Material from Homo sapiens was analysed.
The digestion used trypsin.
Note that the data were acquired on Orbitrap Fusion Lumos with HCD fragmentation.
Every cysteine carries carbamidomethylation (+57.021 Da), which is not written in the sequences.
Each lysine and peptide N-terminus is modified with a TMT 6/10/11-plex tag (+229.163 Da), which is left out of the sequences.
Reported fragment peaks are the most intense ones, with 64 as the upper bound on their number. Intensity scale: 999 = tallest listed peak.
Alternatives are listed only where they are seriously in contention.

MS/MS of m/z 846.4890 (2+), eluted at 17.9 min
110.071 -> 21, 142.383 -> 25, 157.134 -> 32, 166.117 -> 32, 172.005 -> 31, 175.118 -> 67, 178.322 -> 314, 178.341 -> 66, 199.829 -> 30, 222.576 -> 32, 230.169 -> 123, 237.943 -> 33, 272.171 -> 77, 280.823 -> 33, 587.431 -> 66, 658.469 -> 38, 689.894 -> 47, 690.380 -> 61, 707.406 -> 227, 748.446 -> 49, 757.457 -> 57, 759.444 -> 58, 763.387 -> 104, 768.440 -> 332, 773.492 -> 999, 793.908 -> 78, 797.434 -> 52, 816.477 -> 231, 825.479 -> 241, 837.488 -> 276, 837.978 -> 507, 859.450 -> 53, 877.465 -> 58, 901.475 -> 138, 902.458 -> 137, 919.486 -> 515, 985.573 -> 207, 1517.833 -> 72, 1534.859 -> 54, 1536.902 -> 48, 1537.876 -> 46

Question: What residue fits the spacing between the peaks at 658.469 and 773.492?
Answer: gap=115.023; residue=aspartate (D); residue mass=115.027

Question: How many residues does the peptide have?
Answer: It contains 11 residues.

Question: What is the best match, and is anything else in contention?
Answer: KADPDAAHRPR
ID confidence: secure

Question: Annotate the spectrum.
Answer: 773.492 b3 | 919.486 y8 | 837.978 prec-NH3++ | 837.488 prec-H2O++ | 707.406 y6 | 985.573 b5 | 901.475 y8-H2O | 902.458 y8-NH3 | 230.169 intact tag | 272.171 y2 | 1517.833 b10 | 175.118 y1 | 587.431 b1 | 690.380 y6-NH3 | 759.444 b10++ | 658.469 b2 | 110.071 imm(H)